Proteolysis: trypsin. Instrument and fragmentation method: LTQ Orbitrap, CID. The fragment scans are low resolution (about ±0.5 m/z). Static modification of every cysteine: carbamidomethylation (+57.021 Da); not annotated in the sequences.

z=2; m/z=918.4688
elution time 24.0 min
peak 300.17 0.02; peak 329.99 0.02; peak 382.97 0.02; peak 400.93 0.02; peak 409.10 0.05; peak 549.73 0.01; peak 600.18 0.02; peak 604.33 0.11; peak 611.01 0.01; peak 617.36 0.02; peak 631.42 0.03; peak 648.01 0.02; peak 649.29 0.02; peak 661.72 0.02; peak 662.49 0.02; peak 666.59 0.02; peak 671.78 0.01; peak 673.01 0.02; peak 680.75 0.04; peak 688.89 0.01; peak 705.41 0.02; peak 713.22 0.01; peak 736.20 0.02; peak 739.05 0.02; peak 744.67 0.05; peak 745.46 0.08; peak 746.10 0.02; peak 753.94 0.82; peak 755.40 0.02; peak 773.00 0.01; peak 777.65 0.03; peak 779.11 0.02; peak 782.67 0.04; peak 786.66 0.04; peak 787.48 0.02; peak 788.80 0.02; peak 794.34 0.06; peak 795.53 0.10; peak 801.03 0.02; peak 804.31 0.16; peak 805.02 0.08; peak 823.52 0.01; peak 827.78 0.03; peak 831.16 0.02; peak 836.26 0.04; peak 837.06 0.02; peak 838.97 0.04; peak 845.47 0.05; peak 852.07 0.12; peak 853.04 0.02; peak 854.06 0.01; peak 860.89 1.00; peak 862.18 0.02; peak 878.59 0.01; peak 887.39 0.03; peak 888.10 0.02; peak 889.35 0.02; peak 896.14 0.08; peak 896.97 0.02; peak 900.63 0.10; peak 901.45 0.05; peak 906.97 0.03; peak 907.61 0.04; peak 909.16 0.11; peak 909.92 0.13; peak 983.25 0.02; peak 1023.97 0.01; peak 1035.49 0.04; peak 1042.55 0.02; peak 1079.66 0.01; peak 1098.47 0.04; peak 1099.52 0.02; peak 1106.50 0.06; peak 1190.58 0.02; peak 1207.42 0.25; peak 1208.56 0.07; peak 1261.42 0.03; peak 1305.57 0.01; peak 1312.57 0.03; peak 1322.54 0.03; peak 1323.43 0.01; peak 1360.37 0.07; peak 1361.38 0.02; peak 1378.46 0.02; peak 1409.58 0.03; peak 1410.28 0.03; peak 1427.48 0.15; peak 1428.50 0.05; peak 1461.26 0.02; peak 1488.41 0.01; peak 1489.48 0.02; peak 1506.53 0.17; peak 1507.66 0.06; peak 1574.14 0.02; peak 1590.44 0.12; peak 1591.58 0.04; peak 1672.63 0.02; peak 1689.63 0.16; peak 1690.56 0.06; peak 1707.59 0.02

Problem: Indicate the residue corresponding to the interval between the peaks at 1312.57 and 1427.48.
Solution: Observed 114.91, residue mass 115.03, matched to aspartate (D).

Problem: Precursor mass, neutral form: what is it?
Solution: Take the m/z, subtract 1.00728, multiply what remains by 2, and you get 1834.923 Da.

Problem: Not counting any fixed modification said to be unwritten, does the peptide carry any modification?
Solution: Nope.

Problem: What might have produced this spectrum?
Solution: DLTPSDTAQLNRDYVK 0.99

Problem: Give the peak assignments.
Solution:
ion	m/z
y15^2	860.89
y13^2	753.94
y10	1207.42
y13	1506.53
b15	1689.63
y14^2	804.31
b13	1427.48
b14	1590.44
y15-H2O^2	852.07
precursor-H2O^2	909.16
y10^2	604.33
y14-H2O^2 or b14^2	795.53
y10 13C	1208.56
y13 13C	1507.66
y9	1106.50
y6	794.34
b15 13C	1690.56
b13 13C	1428.50
y8	1035.49
b14 13C	1591.58
b12	1312.57
y11	1322.54
b15-NH3	1672.63
b3	329.99
y13-NH3	1489.48
y11 13C	1323.43